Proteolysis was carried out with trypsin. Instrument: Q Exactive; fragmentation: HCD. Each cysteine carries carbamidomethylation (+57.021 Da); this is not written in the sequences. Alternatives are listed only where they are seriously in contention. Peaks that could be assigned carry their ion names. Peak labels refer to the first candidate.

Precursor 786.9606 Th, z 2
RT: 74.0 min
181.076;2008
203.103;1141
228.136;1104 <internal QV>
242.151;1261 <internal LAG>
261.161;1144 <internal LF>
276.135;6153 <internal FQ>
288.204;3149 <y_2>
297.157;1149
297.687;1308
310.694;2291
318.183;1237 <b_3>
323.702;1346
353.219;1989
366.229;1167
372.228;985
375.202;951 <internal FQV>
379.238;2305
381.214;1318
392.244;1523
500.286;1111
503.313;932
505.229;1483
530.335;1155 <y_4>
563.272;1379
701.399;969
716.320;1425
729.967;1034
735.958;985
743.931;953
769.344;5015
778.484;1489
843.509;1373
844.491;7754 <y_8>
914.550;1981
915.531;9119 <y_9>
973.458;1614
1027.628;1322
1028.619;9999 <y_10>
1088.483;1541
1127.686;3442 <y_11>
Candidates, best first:
1) GLFQVLAGGTVLQ(+0.98)LR, probability 98%
Modified residues: deamidation on Q13
Monoisotopic mass: 1571.9035 Da
Precursor mass error: +2.0 ppm
Bond coverage: 7 of 14
Neutral mass: 1571.907 Da
Residues the ladder does not order: G1-F3, G8-V11, L12-Q13, L14-R15